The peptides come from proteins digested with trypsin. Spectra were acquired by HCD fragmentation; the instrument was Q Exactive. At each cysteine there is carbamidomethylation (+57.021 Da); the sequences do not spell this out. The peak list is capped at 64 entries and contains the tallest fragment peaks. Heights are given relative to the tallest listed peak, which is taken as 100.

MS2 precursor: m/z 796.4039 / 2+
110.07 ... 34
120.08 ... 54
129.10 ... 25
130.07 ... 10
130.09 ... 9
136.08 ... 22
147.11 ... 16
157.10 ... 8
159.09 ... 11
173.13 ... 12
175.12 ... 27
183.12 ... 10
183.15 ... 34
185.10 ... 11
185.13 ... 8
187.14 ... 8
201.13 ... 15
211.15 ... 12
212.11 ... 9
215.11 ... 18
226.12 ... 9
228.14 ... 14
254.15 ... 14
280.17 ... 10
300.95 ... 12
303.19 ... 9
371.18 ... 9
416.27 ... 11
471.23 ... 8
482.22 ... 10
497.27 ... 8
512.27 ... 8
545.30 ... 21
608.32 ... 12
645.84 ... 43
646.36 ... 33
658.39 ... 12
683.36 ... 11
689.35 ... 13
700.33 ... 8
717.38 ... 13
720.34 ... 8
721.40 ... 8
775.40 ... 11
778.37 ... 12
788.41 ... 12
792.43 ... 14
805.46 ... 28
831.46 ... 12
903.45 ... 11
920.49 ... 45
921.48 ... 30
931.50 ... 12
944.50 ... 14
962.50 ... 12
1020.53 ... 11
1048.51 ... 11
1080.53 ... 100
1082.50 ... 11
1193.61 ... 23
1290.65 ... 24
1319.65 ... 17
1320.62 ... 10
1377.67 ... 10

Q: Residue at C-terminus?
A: Arginine (R).

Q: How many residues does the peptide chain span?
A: It has 13 residues.

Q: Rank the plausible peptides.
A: VDSPICDFLELQR
Confidence: 99%
Not ruled out: none close

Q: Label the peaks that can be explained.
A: {"y1": 175.12, "y2": 303.19, "y3": 416.27, "y4": 545.30, "y5": 658.39, "y6": 805.46, "y7": 920.49, "y8": 1080.53, "y9": 1193.61, "y10": 1290.65, "y10++": 645.84, "y11": 1377.67, "y11++": 689.35, "b2": 215.11, "b5": 512.27, "y7-NH3": 903.45, "F immonium": 120.08}

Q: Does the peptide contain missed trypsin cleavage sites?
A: None present.

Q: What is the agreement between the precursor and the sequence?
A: The expected m/z is 796.3929, making the error +13.8 ppm.

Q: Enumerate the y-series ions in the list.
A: y1, y2, y3, y4, y5, y6, y7, y8, y9, y10 and y11.

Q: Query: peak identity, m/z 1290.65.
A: The ion y10 gives the peak at m/z 1290.65; it corresponds to the last 10 residues (PICDFLELQR), charge 1+.